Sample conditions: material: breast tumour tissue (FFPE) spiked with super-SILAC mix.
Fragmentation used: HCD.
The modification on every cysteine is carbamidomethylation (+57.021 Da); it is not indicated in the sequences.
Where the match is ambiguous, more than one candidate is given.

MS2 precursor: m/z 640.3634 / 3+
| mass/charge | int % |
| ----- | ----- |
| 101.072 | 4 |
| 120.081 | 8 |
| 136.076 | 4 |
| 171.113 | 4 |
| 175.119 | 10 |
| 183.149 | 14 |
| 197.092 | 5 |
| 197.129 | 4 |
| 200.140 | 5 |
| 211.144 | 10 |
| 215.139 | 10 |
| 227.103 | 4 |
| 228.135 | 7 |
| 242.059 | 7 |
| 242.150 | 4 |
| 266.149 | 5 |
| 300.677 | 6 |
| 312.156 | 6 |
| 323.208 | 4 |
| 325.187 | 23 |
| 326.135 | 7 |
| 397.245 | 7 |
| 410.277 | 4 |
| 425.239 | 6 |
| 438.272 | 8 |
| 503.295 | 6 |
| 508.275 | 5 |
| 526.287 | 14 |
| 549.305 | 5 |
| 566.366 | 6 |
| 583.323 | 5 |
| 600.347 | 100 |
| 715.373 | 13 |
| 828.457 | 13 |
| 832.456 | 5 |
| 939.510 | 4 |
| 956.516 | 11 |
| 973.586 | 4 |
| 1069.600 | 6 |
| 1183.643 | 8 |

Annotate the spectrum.
immonium Q 101.072, y1 175.119, internal-PL-28 183.149, internal-LT-18 197.129, internal-LN-28 200.140, internal-PL 211.144, internal-LT 215.139, internal-LN 228.135, internal-LQ 242.150, y5(2+) 300.677, b3 312.156, internal-PLN 325.187, a4 397.245, b4 425.239, internal-PLNL 438.272, y4 503.295, b5-18 508.275, b5 526.287, y5-17 583.323, y5 600.347, y6 715.373, y7 828.457, b8-18 832.456, y8 956.516, y9 1069.600, y10 1183.643

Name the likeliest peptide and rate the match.
1. [-17.0265]-QSLLTPLNLQIDPSIQR (confident, 99%)

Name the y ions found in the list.
y1, y4, y5, y6, y7, y8, y9 and y10.

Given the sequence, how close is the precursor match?
theoretical_mz=640.3581; error=+8.3 ppm.

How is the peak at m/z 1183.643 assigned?
What appears at m/z 1183.643 is y10, namely the last 10 residues (NLQIDPSIQR), charge 1+.

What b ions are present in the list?
b3, b4 and b5.